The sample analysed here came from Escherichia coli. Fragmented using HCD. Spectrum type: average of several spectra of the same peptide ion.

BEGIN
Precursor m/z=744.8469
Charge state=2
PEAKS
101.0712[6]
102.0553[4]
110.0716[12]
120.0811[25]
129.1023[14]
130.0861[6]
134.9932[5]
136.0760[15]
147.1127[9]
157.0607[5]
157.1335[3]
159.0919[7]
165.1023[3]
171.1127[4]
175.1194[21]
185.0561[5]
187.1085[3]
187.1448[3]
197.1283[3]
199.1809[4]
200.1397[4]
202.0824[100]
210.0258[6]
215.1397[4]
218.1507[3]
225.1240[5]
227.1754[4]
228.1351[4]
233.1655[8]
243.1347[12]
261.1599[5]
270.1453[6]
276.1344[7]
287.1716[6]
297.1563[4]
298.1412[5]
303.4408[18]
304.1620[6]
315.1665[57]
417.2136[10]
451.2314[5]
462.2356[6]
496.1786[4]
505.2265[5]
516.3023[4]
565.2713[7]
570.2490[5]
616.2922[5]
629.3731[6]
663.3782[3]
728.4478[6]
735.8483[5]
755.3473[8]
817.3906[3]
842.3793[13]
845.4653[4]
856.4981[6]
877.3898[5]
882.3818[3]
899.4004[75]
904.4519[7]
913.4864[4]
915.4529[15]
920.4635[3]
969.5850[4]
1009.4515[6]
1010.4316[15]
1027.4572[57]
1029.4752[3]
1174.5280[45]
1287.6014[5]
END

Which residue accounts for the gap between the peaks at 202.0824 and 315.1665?
The gap comes to 113.0841. The residue that fits is leucine or isoleucine (L/I), residue mass 113.0841.

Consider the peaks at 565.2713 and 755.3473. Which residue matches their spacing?
The step is 190.0760; tryptophan (W) with oxidation to kynurenine has residue mass 190.0742 and matches it.

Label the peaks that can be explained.
202.0824 b2, 899.4004 y7, 315.1665 b3, 1027.4572 y8, 1174.5280 y9, 120.0811 immonium F, 175.1194 y1, 1010.4316 y8-17, 842.3793 y6, 233.1655 int LF-28, 755.3473 y5, 276.1344 int FQ, 565.2713 y4, 159.0919 immonium W, 287.1716 a3, 462.2356 b4, 101.0712 immonium Q, 304.1620 y2, 1009.4515 y8-18, 1287.6014 y10, 451.2314 y3, 261.1599 int LF, 505.2265 y8-18(2+), 185.0561 b2-17, 298.1412 b3-17, 735.8483 precursor-18(2+), 228.1351 int NL, 102.0553 immonium E, 200.1397 int NL-28, 297.1563 b3-18, 882.3818 y7-17

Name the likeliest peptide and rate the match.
{"SNLFQGSW(kyn)NFER": "99%"}

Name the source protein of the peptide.
PTS system mannose-specific EIID component (manZ, P69805), residues 25 to 36.

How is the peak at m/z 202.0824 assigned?
The peak at m/z 202.0824 is the ion b2, which here means the first 2 residues (SN), charge 1+.

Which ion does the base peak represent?
m/z 202.0824 corresponds to b2, i.e. the first 2 residues (SN), charge 1+.